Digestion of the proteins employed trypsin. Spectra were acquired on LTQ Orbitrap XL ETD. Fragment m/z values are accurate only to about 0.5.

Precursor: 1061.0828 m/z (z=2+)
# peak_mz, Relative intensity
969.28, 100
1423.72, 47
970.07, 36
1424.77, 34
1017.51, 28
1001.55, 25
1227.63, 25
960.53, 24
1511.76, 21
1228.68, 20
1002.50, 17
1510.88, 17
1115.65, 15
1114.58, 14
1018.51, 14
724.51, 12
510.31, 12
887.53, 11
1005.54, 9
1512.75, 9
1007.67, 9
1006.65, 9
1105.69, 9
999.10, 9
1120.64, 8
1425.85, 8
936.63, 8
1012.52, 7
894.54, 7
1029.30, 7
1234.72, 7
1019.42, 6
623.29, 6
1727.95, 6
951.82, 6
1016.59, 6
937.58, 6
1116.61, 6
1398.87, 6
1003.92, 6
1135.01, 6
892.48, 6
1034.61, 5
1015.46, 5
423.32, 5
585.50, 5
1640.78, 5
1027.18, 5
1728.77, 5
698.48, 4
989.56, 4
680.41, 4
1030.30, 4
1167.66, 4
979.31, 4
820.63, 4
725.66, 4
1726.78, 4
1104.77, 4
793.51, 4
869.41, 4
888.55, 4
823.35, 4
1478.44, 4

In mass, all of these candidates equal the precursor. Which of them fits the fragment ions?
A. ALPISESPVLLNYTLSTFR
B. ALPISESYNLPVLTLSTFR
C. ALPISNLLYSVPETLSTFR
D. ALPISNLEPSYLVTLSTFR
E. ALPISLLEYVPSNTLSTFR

A; ALPISESPVLLNYTLSTFR. Matched b and y ions stand at 18 for A, 11 for B, 7 for C, 9 for D and 7 for E.

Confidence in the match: 0.99
Fragment annotation:
423.32 y3
510.31 y4
623.29 y5
680.41 b7-18
698.48 b7
724.51 y6
725.66 y6 isotope
820.63 y14^2
869.41 y7-18
887.53 y7
888.55 y7 isotope
894.54 b9
969.28 y17^2
989.56 b10-18
1001.55 y8
1002.50 y8 isotope
1007.67 b10
1114.58 y9
1120.64 b11
1227.63 y10
1228.68 y10 isotope
1234.72 b12
1423.72 y12
1424.77 y12 isotope
1510.88 y13
1726.78 y15